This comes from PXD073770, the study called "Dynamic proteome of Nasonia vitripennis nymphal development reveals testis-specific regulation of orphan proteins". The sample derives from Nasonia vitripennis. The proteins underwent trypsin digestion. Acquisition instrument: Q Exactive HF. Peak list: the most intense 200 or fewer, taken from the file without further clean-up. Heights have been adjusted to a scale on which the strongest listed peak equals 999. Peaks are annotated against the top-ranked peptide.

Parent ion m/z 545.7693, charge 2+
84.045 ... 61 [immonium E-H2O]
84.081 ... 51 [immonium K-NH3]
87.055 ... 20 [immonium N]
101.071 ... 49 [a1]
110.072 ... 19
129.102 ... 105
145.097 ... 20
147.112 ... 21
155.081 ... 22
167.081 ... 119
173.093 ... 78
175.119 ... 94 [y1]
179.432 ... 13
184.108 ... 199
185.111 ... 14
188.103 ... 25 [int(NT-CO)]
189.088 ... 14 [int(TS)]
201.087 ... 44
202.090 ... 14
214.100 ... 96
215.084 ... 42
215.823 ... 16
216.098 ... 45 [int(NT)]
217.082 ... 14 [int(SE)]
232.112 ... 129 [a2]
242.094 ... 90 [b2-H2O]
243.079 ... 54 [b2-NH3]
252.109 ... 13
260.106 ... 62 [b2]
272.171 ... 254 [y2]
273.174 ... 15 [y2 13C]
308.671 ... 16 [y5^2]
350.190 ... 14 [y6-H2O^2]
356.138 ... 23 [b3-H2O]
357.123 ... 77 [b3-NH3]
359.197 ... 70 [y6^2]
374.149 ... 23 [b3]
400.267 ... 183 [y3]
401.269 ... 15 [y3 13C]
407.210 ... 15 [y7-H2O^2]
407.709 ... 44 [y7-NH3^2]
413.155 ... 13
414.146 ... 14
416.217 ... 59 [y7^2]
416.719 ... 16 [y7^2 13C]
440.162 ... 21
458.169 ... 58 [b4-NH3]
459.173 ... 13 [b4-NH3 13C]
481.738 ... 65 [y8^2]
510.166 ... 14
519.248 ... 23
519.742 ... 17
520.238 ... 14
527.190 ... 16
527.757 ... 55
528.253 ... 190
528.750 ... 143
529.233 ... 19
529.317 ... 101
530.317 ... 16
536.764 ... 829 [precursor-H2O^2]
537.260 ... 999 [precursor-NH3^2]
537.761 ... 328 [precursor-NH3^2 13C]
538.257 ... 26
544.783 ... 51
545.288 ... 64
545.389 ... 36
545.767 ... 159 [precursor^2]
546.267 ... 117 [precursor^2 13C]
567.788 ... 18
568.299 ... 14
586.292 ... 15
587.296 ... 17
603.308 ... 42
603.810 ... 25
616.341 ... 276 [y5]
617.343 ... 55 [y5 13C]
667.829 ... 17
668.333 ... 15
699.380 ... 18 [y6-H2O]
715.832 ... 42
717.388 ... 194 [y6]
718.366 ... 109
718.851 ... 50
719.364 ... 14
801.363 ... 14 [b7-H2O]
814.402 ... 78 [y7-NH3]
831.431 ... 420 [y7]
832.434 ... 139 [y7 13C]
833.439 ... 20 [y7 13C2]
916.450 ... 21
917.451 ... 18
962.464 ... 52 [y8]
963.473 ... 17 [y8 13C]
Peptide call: QMNTSEKPR (0.99)
Calculated monoisotopic mass: 1089.5237 Da
Share of listed intensity explained: 72%
Cleavages seen: 7 of 8
Observed mass: 1089.524 Da
Residues the ladder does not order: S5-E6